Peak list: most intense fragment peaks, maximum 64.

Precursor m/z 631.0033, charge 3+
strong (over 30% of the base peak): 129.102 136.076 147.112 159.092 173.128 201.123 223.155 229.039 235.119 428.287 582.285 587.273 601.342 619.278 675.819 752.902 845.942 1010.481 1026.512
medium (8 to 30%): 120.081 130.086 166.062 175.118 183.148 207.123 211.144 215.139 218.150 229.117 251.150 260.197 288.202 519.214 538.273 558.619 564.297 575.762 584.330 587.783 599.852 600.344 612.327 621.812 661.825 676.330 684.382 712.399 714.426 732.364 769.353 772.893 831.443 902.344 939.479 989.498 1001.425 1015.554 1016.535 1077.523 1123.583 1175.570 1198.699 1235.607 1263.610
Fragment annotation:
201.12 b2
173.13 a2
129.10 y1-H2O
752.90 y13++
619.28 b10++
147.11 y1
845.94 y14++
428.29 y4
675.82 b11++
159.09 immonium W
732.36 b12++
684.38 y12++
218.15 y2
130.09 y1-NH3
564.30 y14+++
Peptide: TVWHRPQGC(cam)DIIPLAK
Confidence: 0.99
Other candidates: none
Modifications: carbamidomethylation on C9
Chemical formula: C85H135N25O22S
Precursor mass error: -2.8 ppm
Backbone bonds with an ion: 8 of 15
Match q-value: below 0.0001
Neutral mass: 1889.988 Da
Order taken from the database: T1-V2, R5-D10, P13-L14

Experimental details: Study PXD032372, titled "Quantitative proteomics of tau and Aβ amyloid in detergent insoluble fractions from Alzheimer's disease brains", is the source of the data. The biological source of the sample is Homo sapiens. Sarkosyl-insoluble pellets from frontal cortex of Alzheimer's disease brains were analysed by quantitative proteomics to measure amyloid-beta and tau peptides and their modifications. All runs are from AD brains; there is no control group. Sample conditions: material: frontal cortex; clinical group: Alzheimer's disease. The protease used was trypsin. Instrument: Orbitrap Eclipse; fragmentation: HCD.